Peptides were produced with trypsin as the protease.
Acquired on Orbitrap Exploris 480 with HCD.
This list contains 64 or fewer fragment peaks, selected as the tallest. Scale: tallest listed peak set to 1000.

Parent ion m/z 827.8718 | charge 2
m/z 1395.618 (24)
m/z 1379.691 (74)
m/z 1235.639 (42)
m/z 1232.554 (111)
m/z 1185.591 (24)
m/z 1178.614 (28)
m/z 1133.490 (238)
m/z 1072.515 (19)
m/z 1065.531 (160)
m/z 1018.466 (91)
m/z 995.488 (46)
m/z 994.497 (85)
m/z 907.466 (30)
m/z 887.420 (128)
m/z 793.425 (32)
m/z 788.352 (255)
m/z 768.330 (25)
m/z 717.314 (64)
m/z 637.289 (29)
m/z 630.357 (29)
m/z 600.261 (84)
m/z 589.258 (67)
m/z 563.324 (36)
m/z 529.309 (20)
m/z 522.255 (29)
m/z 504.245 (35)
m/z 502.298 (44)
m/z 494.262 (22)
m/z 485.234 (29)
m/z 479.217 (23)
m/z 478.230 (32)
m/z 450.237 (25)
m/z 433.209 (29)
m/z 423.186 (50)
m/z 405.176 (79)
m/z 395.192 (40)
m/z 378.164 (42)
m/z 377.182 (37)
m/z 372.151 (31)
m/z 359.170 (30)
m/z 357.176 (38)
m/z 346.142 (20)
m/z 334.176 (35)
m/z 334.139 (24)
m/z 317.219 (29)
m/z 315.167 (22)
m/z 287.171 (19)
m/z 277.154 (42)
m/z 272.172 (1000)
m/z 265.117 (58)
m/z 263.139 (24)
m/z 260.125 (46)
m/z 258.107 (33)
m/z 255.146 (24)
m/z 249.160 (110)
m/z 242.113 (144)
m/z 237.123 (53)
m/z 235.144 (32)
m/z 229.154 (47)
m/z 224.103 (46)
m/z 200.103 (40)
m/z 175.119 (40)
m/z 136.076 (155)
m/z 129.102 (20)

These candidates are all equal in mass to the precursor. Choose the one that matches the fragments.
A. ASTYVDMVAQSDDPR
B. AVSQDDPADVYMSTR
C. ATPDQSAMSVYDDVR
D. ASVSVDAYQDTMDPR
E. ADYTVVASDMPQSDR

It's A: ASTYVDMVAQSDDPR.

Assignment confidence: 99%
Marked peaks:
272.17  y2+
788.35  y7+
1133.49  y10+
136.08  imm Y
242.11  b3-H2O+
887.42  y8+
1232.55  y11+
1018.47  y9+
405.18  b4-H2O+
589.26  y5+
717.31  y6+
265.12  internal TY
237.12  internal TY-CO
423.19  b4+
260.13  b3+
378.16  internal YVD
175.12  y1+
395.19  a4+
200.10  internal AQ
504.25  b5-H2O+
235.14  internal YV-CO
637.29  b6+
522.26  b5+
768.33  b7+
1395.62  y12+
263.14  internal YV
255.15  y2-NH3+
479.22  internal TYVD
494.26  a5+
346.14  internal VDM
Another precursor seems to contribute: LYGSGIASNYQGQGLK, charge 2, m/z 828.42; its peaks: b2+ 277.15, y3+ 317.22, b3+ 334.18, b5+ 478.23, y5+ 502.30, y6+ 630.36, y7+ 793.43, y8+ 907.47, y9+ 994.50, y10+ 1065.53, y11+ 1178.61, y12+ 1235.64, y14+ 1379.69